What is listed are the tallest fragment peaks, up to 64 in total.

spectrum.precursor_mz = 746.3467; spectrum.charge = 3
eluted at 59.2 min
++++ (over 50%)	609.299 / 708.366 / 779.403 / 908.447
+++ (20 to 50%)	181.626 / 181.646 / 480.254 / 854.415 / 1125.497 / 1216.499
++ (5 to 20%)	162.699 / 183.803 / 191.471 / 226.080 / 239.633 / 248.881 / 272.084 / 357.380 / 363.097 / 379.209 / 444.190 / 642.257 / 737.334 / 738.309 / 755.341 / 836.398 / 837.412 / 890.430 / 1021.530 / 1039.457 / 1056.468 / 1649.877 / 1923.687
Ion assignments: 379.209 = y3 +FGR, 480.254 = y4 +T, 609.299 = y5 +E, 708.366 = y6 +V, 779.403 = y7 +A, 908.447 = y8 +E, 1021.530 = y9 +I, 642.257 = b5, 755.341 = b6 +L, 854.415 = b7 +V, 1056.468 = b9 +SD, 1216.499 = b10 +C[Carbamidomethyl], 890.430 = y8-H2O, 226.080 = b2-H2O, 737.334 = b6-H2O, 836.398 = b7-H2O, 1039.457 = b9-NH3, 363.097 = int SDC[Carbamidomethyl]
Candidate: ENFNHLVSDC[Carbamidomethyl]IEAVETFGR - 99%
Chemical formula: C96H145N27O33S
Monoisotopic mass: 2236.0219 Da
Precursor mass error: -1.6 ppm
Share of listed intensity explained: 75%
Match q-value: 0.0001
Taxon: Saccharomyces cerevisiae
Residues the ladder does not order: E1-H5, S8-D9, F17-R19

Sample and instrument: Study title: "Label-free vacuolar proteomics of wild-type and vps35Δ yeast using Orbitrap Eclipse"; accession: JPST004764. Sampled organism(s): Saccharomyces cerevisiae. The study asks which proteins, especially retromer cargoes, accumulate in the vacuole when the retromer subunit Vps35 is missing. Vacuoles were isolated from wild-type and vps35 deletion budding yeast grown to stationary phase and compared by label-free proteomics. Recorded for this sample: strain: BY4741; material: isolated vacuoles; genotype: vps35 deletion; time: stationary phase. The peptides come from proteins digested with trypsin. Instrument: Orbitrap Eclipse, HCD.